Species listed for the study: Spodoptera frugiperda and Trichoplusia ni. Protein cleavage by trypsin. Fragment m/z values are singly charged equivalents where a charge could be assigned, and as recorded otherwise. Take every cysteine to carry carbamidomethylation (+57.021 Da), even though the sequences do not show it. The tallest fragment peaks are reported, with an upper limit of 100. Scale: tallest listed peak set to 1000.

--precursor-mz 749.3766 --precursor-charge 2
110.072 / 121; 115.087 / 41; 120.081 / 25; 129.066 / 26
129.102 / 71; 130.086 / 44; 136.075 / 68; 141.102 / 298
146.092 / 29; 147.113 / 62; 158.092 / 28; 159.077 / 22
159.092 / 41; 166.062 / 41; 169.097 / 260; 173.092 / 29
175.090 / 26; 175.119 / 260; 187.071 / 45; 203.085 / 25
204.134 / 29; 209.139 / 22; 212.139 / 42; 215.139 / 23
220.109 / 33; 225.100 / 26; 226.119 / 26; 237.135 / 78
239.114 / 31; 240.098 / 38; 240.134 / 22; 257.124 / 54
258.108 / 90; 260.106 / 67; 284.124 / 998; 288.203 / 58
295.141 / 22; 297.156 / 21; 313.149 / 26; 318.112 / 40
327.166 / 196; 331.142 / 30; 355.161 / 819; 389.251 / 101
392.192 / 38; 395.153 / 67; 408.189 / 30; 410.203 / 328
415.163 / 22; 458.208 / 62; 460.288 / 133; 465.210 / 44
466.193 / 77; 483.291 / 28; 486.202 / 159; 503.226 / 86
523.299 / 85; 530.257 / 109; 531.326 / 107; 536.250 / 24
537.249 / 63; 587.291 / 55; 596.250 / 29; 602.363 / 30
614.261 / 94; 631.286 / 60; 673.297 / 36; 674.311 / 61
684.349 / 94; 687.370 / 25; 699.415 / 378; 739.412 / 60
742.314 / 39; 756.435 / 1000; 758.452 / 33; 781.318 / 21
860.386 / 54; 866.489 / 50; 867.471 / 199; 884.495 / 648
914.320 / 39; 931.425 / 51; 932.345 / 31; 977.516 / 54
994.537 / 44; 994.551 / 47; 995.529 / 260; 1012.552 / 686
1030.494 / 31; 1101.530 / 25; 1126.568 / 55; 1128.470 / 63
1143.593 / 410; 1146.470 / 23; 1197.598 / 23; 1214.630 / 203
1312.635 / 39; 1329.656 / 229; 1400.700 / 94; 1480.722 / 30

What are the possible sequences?
PADAMQQGPAAATLR, probability 99%

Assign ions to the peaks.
{"a2": 141.10, "y1-NH3": 158.09, "internal AD-CO": 159.08, "b2": 169.10, "internal AT": 173.09, "internal AM-CO": 175.09, "y1": 175.12, "internal AD": 187.07, "internal AM": 203.09, "internal TL": 215.14, "internal GPA": 226.12, "internal PAA": 240.13, "internal QQ": 257.12, "internal ADA": 258.11, "internal MQ": 260.11, "b3": 284.12, "y2": 288.20, "internal GPAA": 297.16, "internal DAM": 318.11, "a4": 327.17, "internal AMQ": 331.14, "b4": 355.16, "y3": 389.25, "a5": 458.21, "y4": 460.29, "b5": 486.20, "y5": 531.33, "b6-H2O": 596.25, "y6": 602.36, "b6": 614.26, "y7": 699.42, "y8-NH3": 739.41, "b7": 742.31, "y8": 756.44, "y9-H2O": 866.49, "y9-NH3": 867.47, "y9": 884.50, "y10-H2O": 994.54, "y10-NH3": 995.53, "y10": 1012.55, "y11-NH3": 1126.57, "y11": 1143.59, "y12-NH3": 1197.60, "y12": 1214.63, "y13-NH3": 1312.64, "y13": 1329.66, "y14": 1400.70}

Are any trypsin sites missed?
No site was missed.